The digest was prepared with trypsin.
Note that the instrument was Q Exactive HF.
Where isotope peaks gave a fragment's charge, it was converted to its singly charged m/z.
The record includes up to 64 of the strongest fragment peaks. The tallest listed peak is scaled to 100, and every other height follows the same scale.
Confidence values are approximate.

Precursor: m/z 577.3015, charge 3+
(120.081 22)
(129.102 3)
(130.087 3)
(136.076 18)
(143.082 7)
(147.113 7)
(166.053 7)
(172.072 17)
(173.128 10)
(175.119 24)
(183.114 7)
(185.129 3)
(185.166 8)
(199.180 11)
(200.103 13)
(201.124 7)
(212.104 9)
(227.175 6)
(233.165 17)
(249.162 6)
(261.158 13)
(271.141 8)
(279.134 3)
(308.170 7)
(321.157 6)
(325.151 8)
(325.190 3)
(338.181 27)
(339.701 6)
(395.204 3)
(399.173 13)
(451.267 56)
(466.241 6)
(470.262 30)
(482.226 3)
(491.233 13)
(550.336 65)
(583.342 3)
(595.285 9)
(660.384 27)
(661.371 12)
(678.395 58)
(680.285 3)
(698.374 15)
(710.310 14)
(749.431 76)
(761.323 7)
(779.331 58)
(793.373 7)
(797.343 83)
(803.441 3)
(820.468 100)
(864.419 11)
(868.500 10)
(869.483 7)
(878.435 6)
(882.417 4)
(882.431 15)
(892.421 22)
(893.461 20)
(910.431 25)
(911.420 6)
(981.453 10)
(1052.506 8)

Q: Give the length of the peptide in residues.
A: It contains 16 residues.

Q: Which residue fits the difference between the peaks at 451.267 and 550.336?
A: The peaks are 99.069 apart, matching valine (V) with residue mass 99.068.

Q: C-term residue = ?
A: Arginine (R).

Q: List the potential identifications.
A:
1) LGHSAEDSIAAQVLYR, very high

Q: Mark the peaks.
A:
y1 175.119
y2 338.181
y3 451.267
y4 550.336
y5 678.395
y5(2+) 339.701
y6 749.431
y7 820.468
b3 308.170
b4 395.204
b5 466.241
b6 595.285
b7 710.310
b8 797.343
b8(2+) 399.173
b9 910.431
b10(2+) 491.233
b11 1052.506
y2-17 321.157
y5-17 661.371
y7-17 803.441
b8-18 779.331
b9-18 892.421
b10-18(2+) 482.226
a9 882.431
int. AA 143.082
int. SI-28 173.128
int. SI-18 183.114
int. IA 185.129
int. AQ 200.103
int. SI 201.124
int. AAQ 271.141
imm Y 136.076

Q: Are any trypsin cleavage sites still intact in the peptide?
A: The peptide contains none.

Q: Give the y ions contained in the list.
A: y1, y2, y3, y4, y5, y6 and y7.

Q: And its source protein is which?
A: Translocase of chloroplast 159, chloroplastic (TOC159, O81283), residues 804 to 819; it is shared, with other genes numbering 4.

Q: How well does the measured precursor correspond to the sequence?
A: With a calculated m/z of 577.3004, the error comes to +1.8 ppm.